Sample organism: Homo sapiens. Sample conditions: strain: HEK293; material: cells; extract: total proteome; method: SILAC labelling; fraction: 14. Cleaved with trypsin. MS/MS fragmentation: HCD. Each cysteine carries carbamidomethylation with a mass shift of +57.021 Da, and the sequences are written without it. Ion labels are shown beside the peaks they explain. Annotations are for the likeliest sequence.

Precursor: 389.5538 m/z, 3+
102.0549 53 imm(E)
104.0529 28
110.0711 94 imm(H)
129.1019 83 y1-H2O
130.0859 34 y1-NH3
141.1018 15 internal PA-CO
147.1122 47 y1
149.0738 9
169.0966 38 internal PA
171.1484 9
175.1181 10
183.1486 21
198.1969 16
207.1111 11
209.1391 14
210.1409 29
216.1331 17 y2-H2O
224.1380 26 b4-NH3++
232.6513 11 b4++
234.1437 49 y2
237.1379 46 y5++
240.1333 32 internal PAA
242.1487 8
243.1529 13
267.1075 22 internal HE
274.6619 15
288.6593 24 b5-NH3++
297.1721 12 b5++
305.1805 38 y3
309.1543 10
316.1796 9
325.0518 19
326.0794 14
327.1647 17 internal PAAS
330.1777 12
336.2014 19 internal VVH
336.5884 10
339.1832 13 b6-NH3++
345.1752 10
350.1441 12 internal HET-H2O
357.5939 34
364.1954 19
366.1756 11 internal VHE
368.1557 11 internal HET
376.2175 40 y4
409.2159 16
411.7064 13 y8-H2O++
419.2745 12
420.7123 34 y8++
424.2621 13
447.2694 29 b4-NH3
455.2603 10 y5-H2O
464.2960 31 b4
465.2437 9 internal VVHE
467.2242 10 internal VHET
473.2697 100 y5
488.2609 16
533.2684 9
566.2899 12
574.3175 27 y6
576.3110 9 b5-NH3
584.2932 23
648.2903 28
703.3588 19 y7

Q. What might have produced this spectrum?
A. {"KVVHETPAASK": 0.99}

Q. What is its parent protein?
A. BTB/POZ domain-containing protein 1 (BTBD1, Q9H0C5), residues 443 to 453.